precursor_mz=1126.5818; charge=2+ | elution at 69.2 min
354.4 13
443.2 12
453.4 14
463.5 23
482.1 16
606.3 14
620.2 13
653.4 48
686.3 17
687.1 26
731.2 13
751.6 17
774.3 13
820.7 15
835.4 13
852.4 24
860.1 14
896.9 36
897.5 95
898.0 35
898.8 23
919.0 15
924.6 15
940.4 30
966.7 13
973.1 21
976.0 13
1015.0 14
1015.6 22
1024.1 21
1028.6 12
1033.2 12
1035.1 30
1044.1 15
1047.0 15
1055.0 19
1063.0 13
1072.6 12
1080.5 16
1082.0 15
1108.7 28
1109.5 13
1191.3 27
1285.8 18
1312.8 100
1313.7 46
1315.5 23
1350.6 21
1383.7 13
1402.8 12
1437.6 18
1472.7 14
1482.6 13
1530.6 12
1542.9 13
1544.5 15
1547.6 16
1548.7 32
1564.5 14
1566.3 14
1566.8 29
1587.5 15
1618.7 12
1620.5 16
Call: TNEDPGVQVPTVAYQPGKPVR
Confidence in the match: low
Interpreted peaks: y12 1312.8, y6 653.4, y12 isotope 1313.7, y17(2+) 896.9, b9 940.4, y9 1015.6, b4-NH3 443.2

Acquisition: Sample organism: Prymnesium parvum. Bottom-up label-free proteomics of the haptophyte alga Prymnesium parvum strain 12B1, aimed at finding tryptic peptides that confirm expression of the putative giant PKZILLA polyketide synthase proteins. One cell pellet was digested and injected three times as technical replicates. Recorded for this sample: strain: 12B1; material: lyophilized cell pellet; extract: tryptic peptides (urea/SDS lysate). Digestion was done with trypsin. For these measurements the instrument was Orbitrap Fusion and fragmentation was done by CID. Fragment tolerance: 0.5 m/z.